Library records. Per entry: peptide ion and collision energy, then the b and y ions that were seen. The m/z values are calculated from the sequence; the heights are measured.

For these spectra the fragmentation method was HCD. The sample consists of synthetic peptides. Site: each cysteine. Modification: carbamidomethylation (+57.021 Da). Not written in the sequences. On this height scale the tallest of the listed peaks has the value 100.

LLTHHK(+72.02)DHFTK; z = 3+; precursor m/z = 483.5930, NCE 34
<pre>
147.113 (37) y(1)
227.175 (25) b(2)
248.160 (63) y(2)
266.648 (5) y(4)^2+
395.229 (36) y(3)
492.749 (41) y(7)^2+
527.775 (12) b(8)^2+
532.288 (47) y(4)
561.278 (57) y(8)^2+
611.802 (64) y(9)^2+
647.315 (25) y(5)
651.833 (4) b(10)^2+
668.344 (39) y(10)^2+
847.431 (47) y(6)
917.484 (8) b(7)
984.490 (100) y(7)
1121.549 (7) y(8)
</pre>

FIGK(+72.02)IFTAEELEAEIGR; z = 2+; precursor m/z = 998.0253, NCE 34
<pre>
175.119 (33) y(1)
232.140 (8) y(2)
261.160 (36) b(2)
318.181 (5) b(3)
345.224 (9) y(3)
474.267 (11) y(4)
518.297 (20) b(4)
545.304 (16) y(5)
674.347 (9) y(6)
787.431 (14) y(7)
916.473 (14) y(8)
1045.516 (30) y(9)
1116.553 (43) y(10)
1217.601 (46) y(11)
1364.669 (100) y(12)
1477.753 (50) y(13)
1734.891 (11) y(15)
</pre>

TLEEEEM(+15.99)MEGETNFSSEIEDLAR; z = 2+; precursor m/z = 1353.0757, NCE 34
<pre>
175.119 (100) y(1)
215.139 (22) b(2)
359.240 (26) y(3)
474.267 (17) y(4)
1019.500 (22) y(9)
1567.724 (23) y(14)
</pre>

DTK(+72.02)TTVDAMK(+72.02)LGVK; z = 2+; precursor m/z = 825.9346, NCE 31
<pre>
147.113 (42) y(1)
217.082 (10) b(2)
246.181 (11) y(2)
303.203 (43) y(3)
409.744 (3) y(7)^2+
416.287 (39) y(4)
417.198 (71) b(3)
467.257 (1) y(8)^2+
518.237 (41) b(9)^2+
518.246 (41) b(4)
616.403 (21) y(5)
717.897 (2) y(12)^2+
718.362 (9) b(6)
747.443 (23) y(6)
768.421 (1) y(13)^2+
818.480 (38) y(7)
904.426 (4) b(8)
933.507 (100) y(8)
1032.576 (56) y(9)
1035.466 (1) b(9)
1133.623 (74) y(10)
1234.671 (80) y(11)
1434.787 (7) y(12)
</pre>

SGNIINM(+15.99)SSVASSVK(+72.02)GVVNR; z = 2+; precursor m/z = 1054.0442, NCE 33
<pre>
145.061 (5) b(2)
175.119 (30) y(1)
259.104 (99) b(3)
289.162 (20) y(2)
372.188 (60) b(4)
388.230 (36) y(3)
485.272 (7) b(5)
487.299 (7) y(4)
544.320 (50) y(5)
744.436 (46) y(6)
746.350 (8) b(7)
843.505 (15) y(7)
930.537 (22) y(8)
1017.569 (59) y(9)
1088.606 (100) y(10)
1187.674 (41) y(11)
1274.706 (48) y(12)
1361.738 (63) y(13)
1508.774 (11) y(14)
1622.817 (25) y(15)
</pre>

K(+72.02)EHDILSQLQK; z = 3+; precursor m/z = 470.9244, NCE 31
<pre>
147.113 (57) y(1)
258.661 (1) y(4)^2+
275.171 (34) y(2)
291.630 (29) b(4)^2+
302.177 (10) y(5)^2+
330.166 (12) b(2)
348.172 (17) b(5)^2+
358.719 (5) y(6)^2+
388.255 (30) y(3)
404.714 (6) b(6)^2+
415.261 (2) y(7)^2+
448.230 (8) b(7)^2+
467.225 (20) b(3)
512.259 (7) b(8)^2+
516.314 (21) y(4)
582.252 (91) b(4)
603.346 (100) y(5)
605.825 (2) y(10)^2+
695.336 (98) b(5)
716.430 (37) y(6)
808.420 (21) b(6)
829.514 (2) y(7)
895.452 (4) b(7)
944.541 (2) y(8)
1023.511 (4) b(8)
1136.595 (1) b(9)
</pre>

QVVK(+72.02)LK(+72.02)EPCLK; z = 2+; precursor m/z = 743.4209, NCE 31
<pre>
147.113 (100) y(1)
228.134 (86) b(2)
260.197 (52) y(2)
327.203 (34) b(3)
485.284 (12) b(7)^2+
527.319 (17) b(4)
646.323 (27) y(5)
846.439 (7) y(6)
959.523 (2) y(7)
969.562 (15) b(7)
</pre>

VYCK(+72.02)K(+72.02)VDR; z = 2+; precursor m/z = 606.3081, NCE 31
<pre>
175.119 (63) y(1)
263.139 (48) b(2)
290.146 (43) y(2)
295.169 (2) y(4)^2+
389.214 (50) y(3)
395.227 (6) y(5)^2+
519.252 (1) b(7)^2+
556.774 (1) y(7)^2+
589.330 (89) y(4)
789.446 (100) y(5)
</pre>